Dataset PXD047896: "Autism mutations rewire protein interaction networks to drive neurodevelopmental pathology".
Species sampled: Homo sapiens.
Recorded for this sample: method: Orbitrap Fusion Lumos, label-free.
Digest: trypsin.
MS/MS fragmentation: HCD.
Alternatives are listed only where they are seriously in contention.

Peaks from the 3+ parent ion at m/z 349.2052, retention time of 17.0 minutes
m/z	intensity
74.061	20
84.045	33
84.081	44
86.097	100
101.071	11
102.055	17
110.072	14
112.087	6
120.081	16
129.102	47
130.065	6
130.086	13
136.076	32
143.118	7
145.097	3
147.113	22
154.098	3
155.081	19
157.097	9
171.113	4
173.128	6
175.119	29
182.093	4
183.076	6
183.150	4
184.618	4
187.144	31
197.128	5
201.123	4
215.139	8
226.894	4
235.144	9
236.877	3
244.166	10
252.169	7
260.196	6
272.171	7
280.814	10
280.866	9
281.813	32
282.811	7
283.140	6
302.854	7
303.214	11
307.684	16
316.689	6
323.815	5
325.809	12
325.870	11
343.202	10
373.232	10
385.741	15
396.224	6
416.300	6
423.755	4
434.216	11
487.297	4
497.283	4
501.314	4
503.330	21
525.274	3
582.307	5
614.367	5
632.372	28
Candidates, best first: {"QATIESLKR": "99%"}
Mods: none
Protein match: Transcription elongation factor A N-terminal and central domain-containing protein 2 (TCEANC2, Q96MN5)
Residues: 27-35
Observed mass: 1044.594 Da
Residues the ladder does not order: Q1-A2
Peak labels:
74.061 → immonium T
84.045 → immonium E-H2O
84.081 → immonium K-NH3
86.097 → immonium L/I
101.071 → a1
102.055 → immonium E
112.087 → immonium R-NH3
175.119 → y1
182.093 → b2-H2O
183.076 → b2-NH3
252.169 → y4++
283.140 → b3-H2O
303.214 → y2
307.684 → y5-H2O++
316.689 → y5++
343.202 → precursor-H2O+++
373.232 → y6++
396.224 → b4-H2O
416.300 → y3
423.755 → y7++
503.330 → y4
614.367 → y5-H2O
632.372 → y5